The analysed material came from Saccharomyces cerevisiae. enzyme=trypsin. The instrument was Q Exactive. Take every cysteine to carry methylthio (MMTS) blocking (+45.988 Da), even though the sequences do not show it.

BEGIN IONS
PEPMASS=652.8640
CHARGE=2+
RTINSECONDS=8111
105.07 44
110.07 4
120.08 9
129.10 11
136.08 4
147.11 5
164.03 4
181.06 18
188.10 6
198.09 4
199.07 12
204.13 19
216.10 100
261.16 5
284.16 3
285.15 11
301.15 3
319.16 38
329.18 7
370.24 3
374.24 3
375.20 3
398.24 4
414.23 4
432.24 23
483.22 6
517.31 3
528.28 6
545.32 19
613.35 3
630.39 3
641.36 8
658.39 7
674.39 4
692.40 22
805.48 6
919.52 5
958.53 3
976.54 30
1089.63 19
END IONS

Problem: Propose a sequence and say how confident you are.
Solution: SQIGNIFLLN[Deamidated]GK
Conf.: 0.99

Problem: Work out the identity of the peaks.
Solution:
- y(1) +K, 147.11
- y(2) +G, 204.13
- y(3) +N[Deamidated], 319.16
- y(4) +L, 432.24
- y(5) +L, 545.32
- y(6) +F, 692.40
- y(7) +I, 805.48
- y(8) +N, 919.52
- y(9) +G, 976.54
- y(10) +I, 1089.63
- b(2) +SQ, 216.10
- b(3) +I, 329.18
- y(1)-H2O, 129.10
- y(3)-H2O, 301.15
- y(4)-H2O, 414.23
- b(2)-H2O, 198.09
- b(2)-NH3, 199.07
- b(5)-NH3, 483.22
- a(2), 188.10
- internal IF, 261.16
- internal IGN, 285.15
- internal IFL, 374.24
- internal NIF, 375.20
- internal IGNI, 398.24
- imm F, 120.08